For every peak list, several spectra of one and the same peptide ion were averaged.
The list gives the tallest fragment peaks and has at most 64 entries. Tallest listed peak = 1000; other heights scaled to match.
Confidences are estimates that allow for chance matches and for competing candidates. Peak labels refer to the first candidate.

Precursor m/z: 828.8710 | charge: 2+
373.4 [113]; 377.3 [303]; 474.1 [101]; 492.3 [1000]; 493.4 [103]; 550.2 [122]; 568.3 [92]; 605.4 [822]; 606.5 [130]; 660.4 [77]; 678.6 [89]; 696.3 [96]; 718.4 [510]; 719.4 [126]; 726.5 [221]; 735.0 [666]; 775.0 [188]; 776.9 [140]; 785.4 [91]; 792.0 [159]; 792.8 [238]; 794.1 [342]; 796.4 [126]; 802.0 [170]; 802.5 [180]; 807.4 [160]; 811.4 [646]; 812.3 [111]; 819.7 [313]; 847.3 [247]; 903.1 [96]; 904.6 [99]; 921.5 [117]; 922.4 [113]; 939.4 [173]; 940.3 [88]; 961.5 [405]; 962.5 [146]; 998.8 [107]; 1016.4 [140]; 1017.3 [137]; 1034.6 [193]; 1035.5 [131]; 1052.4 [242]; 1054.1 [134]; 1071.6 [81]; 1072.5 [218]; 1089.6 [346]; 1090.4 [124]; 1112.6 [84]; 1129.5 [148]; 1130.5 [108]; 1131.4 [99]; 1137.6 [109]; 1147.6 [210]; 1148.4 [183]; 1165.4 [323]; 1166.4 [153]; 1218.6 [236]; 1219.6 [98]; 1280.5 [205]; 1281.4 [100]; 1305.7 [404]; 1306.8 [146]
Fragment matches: y4 = 492.3, y5 = 605.4, y12^2 = 735.0, y6 = 718.4, y8 = 961.5, y11 = 1305.7, y9 = 1089.6, b10 = 1165.4, prec-H2O^2 = 819.7, y3 = 377.3, y7 = 847.3, b9 = 1052.4, y10 = 1218.6, y9-NH3 = 1072.5, b10-H2O = 1147.6, b11 = 1280.5, b9-H2O = 1034.6, b10-H2O isotope = 1148.4, b8 = 939.4, b10 isotope = 1166.4, y11 isotope = 1306.8, y8 isotope = 962.5, y5 isotope = 606.5, y6 isotope = 719.4, y9 isotope = 1090.4, b5-H2O = 550.2, b8-H2O = 921.5, y4 isotope = 493.4, b11 isotope = 1281.4, y10 isotope = 1219.6, b6 = 696.3, b5 = 568.3, y13^2 = 785.4, b8 isotope = 940.3
Best hit: STYSEQNEIIDSDR
Reliability: 0.99
Close rivals: n/a
Modified residues: none | Calculated mass: 1655.7275 Da | Stretches of unproven order: S12-R14

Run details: This one is from Schizosaccharomyces pombe. Precursors were fragmented using CID. Fragment tolerance: 0.5 m/z.